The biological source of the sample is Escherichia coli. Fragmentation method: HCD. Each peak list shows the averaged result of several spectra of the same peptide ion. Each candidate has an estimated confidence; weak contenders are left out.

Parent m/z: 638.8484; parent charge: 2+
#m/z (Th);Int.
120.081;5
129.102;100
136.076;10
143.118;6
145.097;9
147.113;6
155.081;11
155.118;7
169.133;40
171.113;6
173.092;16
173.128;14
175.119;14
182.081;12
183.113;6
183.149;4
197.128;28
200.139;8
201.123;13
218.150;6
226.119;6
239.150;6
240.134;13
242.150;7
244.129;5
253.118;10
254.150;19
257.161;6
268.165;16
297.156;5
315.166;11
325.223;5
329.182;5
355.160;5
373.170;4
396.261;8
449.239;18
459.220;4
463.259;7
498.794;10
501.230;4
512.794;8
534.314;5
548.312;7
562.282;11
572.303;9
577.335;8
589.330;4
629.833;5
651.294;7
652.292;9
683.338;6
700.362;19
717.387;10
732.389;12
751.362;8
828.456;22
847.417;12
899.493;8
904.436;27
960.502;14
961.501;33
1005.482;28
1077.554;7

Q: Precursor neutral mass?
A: 1275.682 Da, i.e. (m/z − 1.00728) × 2.

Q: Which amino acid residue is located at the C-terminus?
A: Y, that is, tyrosine.

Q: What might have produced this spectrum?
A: KADGSLQKPVAY
Confidence: 99%
Other candidates: nothing close

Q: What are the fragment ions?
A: 136.076 (immonium Y); 182.081 (y(1)); 183.113 (b(2)-NH3); 200.139 (b(2)); 253.118 (y(2)); 268.165 (internal-PVA); 297.156 (b(3)-H2O); 315.166 (b(3)); 325.223 (internal-KPV); 329.182 (internal-SLQ); 355.160 (b(4)-NH3); 373.170 (internal-DGSL); 396.261 (internal-KPVA); 449.239 (y(4)); 459.220 (b(5)); 463.259 (b(9) 2+); 512.794 (b(10) 2+); 548.312 (b(11) 2+); 572.303 (b(6)); 577.335 (y(5)); 683.338 (b(7)-NH3); 700.362 (b(7)); 828.456 (b(8)); 1077.554 (y(10))

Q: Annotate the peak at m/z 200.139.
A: The identity of the m/z 200.139 peak is b(2): the first 2 residues (KA), charge 1+.

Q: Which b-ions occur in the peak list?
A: b2, b3, b5, b6, b7, b8, b9, b10 and b11.

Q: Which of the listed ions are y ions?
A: y1, y2, y4, y5 and y10.